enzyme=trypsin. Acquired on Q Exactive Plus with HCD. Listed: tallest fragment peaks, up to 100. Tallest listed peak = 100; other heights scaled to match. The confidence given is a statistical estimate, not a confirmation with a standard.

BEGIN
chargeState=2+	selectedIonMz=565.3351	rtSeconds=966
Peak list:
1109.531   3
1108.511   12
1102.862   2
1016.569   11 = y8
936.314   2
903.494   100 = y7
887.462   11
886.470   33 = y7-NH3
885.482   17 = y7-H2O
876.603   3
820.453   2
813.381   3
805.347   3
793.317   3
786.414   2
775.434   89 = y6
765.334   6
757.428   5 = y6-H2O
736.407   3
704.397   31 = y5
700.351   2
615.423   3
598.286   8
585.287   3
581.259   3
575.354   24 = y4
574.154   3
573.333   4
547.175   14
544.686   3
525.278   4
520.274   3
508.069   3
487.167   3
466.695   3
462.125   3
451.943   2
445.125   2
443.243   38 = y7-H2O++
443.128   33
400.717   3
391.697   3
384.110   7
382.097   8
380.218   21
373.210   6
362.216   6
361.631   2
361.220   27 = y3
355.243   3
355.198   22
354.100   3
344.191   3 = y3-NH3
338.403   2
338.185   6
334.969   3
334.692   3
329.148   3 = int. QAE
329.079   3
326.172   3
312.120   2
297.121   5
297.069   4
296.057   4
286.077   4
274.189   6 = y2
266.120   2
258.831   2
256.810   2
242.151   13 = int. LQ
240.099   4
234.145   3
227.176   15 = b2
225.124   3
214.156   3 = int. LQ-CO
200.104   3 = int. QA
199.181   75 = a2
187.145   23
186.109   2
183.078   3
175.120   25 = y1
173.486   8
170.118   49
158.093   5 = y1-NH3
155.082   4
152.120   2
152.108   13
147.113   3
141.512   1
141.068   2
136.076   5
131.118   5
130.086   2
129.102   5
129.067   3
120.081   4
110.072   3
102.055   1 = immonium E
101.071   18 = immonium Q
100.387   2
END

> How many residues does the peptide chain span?
Its length is 9 residues.

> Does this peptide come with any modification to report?
Yes, the following: hydroxyisobutyrylation on K6.

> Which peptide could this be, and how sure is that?
LLQAEK[hydroxyisobutyryl]SVR (confidence 90%)

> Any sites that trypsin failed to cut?
There are none.

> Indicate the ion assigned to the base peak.
m/z 903.494 represents y7, namely the last 7 residues (QAEKSVR), charge 1+.